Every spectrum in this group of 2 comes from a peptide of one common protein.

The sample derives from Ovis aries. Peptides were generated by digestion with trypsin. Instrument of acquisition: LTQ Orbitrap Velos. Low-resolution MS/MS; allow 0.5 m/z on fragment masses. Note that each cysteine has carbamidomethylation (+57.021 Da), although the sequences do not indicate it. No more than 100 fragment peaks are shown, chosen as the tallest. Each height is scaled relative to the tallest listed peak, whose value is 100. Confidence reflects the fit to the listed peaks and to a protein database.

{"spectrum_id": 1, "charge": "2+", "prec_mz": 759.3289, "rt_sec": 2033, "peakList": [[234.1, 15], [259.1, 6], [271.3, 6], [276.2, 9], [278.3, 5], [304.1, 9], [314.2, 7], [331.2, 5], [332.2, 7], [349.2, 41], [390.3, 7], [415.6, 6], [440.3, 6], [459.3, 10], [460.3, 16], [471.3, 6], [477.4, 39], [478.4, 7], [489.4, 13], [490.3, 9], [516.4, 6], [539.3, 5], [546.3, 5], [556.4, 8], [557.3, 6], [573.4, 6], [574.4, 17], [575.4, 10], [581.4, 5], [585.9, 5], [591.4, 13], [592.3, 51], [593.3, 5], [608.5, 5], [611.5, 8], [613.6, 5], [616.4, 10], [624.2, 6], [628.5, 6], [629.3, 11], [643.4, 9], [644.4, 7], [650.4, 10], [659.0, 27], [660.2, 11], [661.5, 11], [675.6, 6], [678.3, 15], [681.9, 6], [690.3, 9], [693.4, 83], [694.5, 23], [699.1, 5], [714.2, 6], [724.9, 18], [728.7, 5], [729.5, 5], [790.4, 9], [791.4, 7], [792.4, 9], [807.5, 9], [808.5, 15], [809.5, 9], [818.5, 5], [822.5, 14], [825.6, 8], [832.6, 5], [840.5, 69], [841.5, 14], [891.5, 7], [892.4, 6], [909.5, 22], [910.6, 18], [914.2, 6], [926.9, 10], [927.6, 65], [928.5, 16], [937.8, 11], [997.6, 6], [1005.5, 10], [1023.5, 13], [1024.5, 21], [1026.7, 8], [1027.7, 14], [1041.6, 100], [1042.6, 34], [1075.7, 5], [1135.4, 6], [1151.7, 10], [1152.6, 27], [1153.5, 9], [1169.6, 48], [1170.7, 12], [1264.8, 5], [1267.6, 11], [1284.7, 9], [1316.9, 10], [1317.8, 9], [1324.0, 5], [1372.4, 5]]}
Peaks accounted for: 234.1: y2, 592.3: y5, 693.4: y6, 840.5: y7, 927.6: y8, 1041.6: y9, 1169.6: y10, 1316.9: y11, 659.0: y11++, 591.4: b5, 678.3: b6, 825.6: b7, 1284.7: b11, 822.5: y7-H2O, 573.4: b5-H2O, 807.5: b7-H2O, 808.5: b7-NH3, 1267.6: b11-NH3, 349.2: y3 or b3, 459.3: b4-H2O or y4-H2O, 460.3: b4-NH3 or y4-NH3, 477.4: y4 or b4, 574.4: b5-NH3 or y5-H2O, 909.5: b8-NH3 or y8-H2O, 1023.5: b9-H2O or y9-H2O, 1024.5: b9-NH3 or y9-NH3, 1151.7: b10-H2O or y10-H2O, 1152.6: b10-NH3 or y10-NH3, 593.3: y5 isotope, 694.5: y6 isotope, 809.5: b7-NH3 isotope, 841.5: y7 isotope, 928.5: y8 isotope, 1042.6: y9 isotope, 1170.7: y10 isotope, 1317.8: y11 isotope
Call: SNFQNSFTDQDSK - very high, 99%

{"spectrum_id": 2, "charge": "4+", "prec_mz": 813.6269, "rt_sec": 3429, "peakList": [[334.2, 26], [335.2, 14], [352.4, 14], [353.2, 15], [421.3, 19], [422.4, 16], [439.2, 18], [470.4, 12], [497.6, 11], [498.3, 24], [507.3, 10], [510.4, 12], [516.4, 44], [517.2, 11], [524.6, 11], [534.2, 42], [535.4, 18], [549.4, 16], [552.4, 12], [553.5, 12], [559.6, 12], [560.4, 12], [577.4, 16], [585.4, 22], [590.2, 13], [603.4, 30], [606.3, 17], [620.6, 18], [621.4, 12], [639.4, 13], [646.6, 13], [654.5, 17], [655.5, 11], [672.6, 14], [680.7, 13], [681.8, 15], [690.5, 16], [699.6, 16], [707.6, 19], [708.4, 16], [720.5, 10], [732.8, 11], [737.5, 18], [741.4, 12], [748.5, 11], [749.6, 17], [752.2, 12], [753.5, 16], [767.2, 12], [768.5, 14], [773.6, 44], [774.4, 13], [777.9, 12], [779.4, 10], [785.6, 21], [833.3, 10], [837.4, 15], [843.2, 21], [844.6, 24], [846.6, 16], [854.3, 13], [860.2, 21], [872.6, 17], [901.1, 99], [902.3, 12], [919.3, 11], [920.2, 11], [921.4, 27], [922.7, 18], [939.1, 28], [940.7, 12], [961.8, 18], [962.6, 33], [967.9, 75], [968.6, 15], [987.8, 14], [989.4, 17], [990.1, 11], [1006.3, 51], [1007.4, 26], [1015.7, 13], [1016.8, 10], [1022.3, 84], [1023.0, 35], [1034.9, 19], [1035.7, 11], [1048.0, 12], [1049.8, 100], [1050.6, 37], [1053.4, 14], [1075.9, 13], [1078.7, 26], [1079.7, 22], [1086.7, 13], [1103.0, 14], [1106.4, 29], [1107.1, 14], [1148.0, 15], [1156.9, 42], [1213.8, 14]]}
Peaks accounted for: 470.4: y4, 773.6: y6, 844.6: y7, 1078.7: y9, 1006.3: y17++, 1049.8: y18++, 1106.4: y19++, 1156.9: y20++, 901.1: y24+++, 967.9: y26+++, 352.4: b3, 439.2: b4, 552.4: b5, 639.4: b6, 940.7: b9, 421.3: b4-H2O, 774.4: y6 isotope, 1079.7: y9 isotope
Call: STYSLSSTLTLSSSEYQSHNAYACE[+14.0157]VSHK - high, 85%

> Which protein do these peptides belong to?
Ig-like domain-containing protein (JEQ12_013893, A0A836A6X3).

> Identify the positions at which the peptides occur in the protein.
SNFQNSFTDQDSK (56-68), STYSLSSTLTLSSSEYQSHNAYACEVSHK (70-98).

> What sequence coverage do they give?
37% of the sequence (42 out of 113 residues).